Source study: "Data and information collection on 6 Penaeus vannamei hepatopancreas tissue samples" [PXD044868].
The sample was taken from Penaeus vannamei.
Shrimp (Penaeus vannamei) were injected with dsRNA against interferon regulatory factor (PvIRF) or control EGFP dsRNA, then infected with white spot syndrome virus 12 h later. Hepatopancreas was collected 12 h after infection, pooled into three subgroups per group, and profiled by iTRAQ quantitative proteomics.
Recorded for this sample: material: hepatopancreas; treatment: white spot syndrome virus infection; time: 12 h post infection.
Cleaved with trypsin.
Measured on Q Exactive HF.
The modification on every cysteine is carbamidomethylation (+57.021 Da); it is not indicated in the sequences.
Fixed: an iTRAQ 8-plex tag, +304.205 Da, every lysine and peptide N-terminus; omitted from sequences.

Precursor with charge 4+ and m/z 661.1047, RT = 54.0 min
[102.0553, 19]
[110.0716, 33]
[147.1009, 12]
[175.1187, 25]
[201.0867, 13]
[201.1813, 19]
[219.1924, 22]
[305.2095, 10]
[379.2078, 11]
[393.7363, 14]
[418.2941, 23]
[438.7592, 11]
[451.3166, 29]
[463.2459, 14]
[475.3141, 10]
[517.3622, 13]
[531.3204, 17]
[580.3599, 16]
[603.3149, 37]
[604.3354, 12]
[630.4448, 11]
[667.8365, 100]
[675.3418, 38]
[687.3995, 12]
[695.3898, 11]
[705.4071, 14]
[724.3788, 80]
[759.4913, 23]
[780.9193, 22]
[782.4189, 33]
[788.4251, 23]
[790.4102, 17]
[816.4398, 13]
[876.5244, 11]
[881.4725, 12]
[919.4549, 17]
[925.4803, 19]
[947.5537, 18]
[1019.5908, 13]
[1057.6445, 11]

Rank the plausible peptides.
RLQDLCDELLAEVSDEK [secure]

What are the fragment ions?
102.0553 → imm. E
201.0867 → internal AE
305.2095 → whole tag
451.3166 → y1
580.3599 → y2
603.3149 → b7(2+)
667.8365 → b8(2+)
695.3898 → y3
724.3788 → b9(2+)
780.9193 → b10(2+)
782.4189 → y4
816.4398 → b11(2+)

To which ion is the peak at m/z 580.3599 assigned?
Ion y2 is the peak at m/z 580.3599: the last 2 residues (EK), charge 1+.